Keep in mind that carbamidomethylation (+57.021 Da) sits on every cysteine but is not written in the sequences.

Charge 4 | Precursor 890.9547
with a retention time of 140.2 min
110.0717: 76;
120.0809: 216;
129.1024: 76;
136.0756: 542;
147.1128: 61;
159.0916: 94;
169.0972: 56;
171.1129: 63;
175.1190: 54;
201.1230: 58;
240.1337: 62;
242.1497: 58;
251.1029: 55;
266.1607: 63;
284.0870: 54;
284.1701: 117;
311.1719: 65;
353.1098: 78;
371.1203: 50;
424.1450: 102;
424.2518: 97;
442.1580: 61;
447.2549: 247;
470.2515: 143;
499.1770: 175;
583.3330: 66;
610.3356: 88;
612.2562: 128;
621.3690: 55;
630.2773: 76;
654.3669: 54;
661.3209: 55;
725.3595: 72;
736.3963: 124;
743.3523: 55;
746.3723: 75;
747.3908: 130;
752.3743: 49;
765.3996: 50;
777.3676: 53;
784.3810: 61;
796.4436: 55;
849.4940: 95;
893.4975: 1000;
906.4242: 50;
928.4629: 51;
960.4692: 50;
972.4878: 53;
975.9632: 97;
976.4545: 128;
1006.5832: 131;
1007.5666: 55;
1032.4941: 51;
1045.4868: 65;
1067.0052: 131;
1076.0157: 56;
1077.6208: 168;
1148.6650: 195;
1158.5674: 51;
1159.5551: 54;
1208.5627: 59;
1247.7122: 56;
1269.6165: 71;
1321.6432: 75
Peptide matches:
#1 EGDSAGLLYWNSRPDAFAISYVAALPAAALWHK | 99%
Modified residues: none; Monoisotopic mass: 3559.7888 Da; Intensity explained: 74%; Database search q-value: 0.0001; Source protein: Antigen peptide transporter 1 (Tap1, P21958); Position in protein: 100-132; Protein's organism: Mus musculus; Residues whose order the peaks leave open: E1-L7, W10-A16, F17-A18
Fragment matches:
110.0717  imm. H
120.0809  imm. F
129.1024  y1-H2O+
136.0756  imm. Y
147.1128  y1+
159.0916  imm. W
169.0972  internal PA
171.1129  internal GL
201.1230  internal IS
240.1337  internal PAA
242.1497  internal AGL
251.1029  internal SY
266.1607  y2-H2O+
284.0870  b3-H2O+
284.1701  y2+
311.1719  internal PAAA
371.1203  b4-H2O+
442.1580  b5-H2O+
447.2549  y8++
470.2515  y3+
499.1770  b6-H2O+
583.3330  y4+
610.3356  y17+++
612.2562  b7-H2O+
630.2773  b7+
654.3669  y5+
725.3595  b8-H2O+
743.3523  b8+
796.4436  y7+
893.4975  y8+
906.4242  b9+
975.9632  b18++
1006.5832  y9+
1032.4941  b19++
1067.0052  b20-H2O++
1076.0157  b20++
1077.6208  y10+
1148.6650  y11+
1247.7122  y12+
1269.6165  b24-NH3++

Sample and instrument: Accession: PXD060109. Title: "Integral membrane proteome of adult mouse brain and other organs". Organism of origin: Mus musculus. Membrane preparations extracted with 100 mM Na2CO3 pH 11, pellets solubilized in ComplexioLyte91, short SDS-PAGE, in-gel tryptic digestion; nanoLC C18 reversed-phase, LTQ Orbitrap XL (also Q Exactive HF-X), label-free quantification. Sample conditions: genotype: wild type; material: bladder; extract: integral membrane fraction (carbonate-extracted); time: adult. Proteins were subjected to digestion with trypsin.